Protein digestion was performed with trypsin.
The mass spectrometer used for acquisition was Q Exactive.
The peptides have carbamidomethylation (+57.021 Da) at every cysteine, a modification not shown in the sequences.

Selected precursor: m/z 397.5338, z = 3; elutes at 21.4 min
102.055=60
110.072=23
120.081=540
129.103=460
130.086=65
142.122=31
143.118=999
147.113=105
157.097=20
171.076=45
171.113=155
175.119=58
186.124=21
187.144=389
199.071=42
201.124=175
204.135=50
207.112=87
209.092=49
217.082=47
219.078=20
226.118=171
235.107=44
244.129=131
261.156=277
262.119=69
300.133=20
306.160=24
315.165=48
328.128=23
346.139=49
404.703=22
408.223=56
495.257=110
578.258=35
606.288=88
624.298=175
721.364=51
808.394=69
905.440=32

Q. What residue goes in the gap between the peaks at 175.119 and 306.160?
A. The gap comes to 131.041. The residue that fits is methionine (M), residue mass 131.040.

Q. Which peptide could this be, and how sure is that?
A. IGDPSGKTEMR - confident

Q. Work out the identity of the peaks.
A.
m/z 102.055: Imm-E
m/z 143.118: a2
m/z 171.113: b2
m/z 175.119: y1
m/z 306.160: y2
m/z 404.703: y7++
m/z 721.364: y6
m/z 808.394: y7
m/z 905.440: y8

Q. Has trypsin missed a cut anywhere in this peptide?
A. Cleavage was missed after K7, for a total of 1.